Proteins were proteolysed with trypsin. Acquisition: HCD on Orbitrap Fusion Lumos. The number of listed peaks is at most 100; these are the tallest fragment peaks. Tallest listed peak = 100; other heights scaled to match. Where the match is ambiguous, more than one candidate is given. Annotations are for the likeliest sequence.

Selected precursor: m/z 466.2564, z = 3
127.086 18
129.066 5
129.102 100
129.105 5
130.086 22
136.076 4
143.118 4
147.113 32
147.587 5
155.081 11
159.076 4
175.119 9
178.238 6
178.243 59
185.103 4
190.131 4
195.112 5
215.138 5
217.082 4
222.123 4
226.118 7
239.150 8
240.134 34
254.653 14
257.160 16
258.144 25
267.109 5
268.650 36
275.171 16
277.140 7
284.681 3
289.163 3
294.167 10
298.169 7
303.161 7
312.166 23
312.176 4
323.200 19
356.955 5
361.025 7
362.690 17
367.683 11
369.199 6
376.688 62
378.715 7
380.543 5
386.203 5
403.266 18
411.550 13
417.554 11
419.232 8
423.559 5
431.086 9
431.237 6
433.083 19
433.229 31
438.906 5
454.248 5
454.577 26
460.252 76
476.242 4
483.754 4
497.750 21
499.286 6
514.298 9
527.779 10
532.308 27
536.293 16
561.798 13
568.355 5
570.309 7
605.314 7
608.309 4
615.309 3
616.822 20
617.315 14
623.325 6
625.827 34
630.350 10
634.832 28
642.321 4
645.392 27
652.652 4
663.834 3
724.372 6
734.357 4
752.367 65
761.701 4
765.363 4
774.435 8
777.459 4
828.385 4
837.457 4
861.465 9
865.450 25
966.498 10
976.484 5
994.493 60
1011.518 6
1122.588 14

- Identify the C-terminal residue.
  It is lysine (K).

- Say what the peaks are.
  147.113: y1 +K
275.171: y2 +Q
403.266: y3 +K
532.308: y4 +E
645.392: y5 +L
323.200: y5++
774.435: y6 +E
861.465: y7 +S
431.237: y7++
630.350: y10++ +RIE
294.167: b2 +HR
147.587: b2++
536.293: b4 +IE
268.650: b4++
623.325: b5 +S
312.166: b5++
752.367: b6 +E
376.688: b6++
865.450: b7 +L
433.229: b7++
994.493: b8 +E
497.750: b8++
1122.588: b9 +K
561.798: b9++
625.827: b10++ +Q
129.102: y1-H2O
130.086: y1-NH3
257.160: y2-H2O
258.144: y2-NH3
514.298: y4-H2O
378.715: y6-H2O++
277.140: b2-NH3
605.314: b5-H2O
303.161: b5-H2O++
734.357: b6-H2O
367.683: b6-H2O++
976.484: b8-H2O
616.822: b10-H2O++
617.315: b10-NH3++
724.372: a6
837.457: a7
966.498: a8
460.252: prec-H2O+++
217.082: internal ES
386.203: internal EKQ
499.286: internal LEKQ

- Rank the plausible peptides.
  HRIESELEKQK
Reliability: 99%